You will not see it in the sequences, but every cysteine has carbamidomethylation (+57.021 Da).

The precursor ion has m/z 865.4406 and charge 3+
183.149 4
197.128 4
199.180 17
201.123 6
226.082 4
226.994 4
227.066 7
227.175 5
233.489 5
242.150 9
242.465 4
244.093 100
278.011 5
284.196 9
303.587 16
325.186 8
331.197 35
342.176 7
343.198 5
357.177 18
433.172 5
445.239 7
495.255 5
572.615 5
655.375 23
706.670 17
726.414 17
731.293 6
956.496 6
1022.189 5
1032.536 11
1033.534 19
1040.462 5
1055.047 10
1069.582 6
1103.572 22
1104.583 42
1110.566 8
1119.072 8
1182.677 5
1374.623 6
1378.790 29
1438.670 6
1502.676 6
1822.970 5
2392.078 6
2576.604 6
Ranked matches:
1. DQLQTFSEEHPVLLTEAPLNPSK selected as M+1, probability 0.90
PTMs: none; Explained intensity: 58%; Protein match: Beta-centractin (ACTR1B, P42025); Position in protein: 97-119; Precursor neutral mass: 2593.300 Da (M+1 peak)
Peaks accounted for:
m/z 244.093: b2
m/z 331.197: y3
m/z 1378.790: y13
m/z 655.375: y6
m/z 357.177: b3
m/z 726.414: y7
m/z 199.180: int. LL-CO
m/z 1055.047: y19^2
m/z 242.150: int. QL
m/z 1119.072: y20^2
m/z 1110.566: y20-NH3^2
m/z 325.186: int. PLN
m/z 445.239: y4
m/z 227.066: b2-NH3
m/z 956.496: y9
m/z 1069.582: y10
m/z 343.198: int. LQT
m/z 227.175: int. LL
m/z 1182.677: y11
m/z 197.128: int. PV
m/z 226.082: b2-H2O

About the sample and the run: The sample was obtained from Homo sapiens. Sample conditions: strain: primary adipose-derived stem cells; medium: StemPro E8 serum- and albumin-free medium; time: 24 h preconditioning; method: nanoUPLC C18 reversed phase, Q Exactive Plus, positive mode, label-free. Proteins were cut into peptides with trypsin. The data were collected using HCD fragmentation.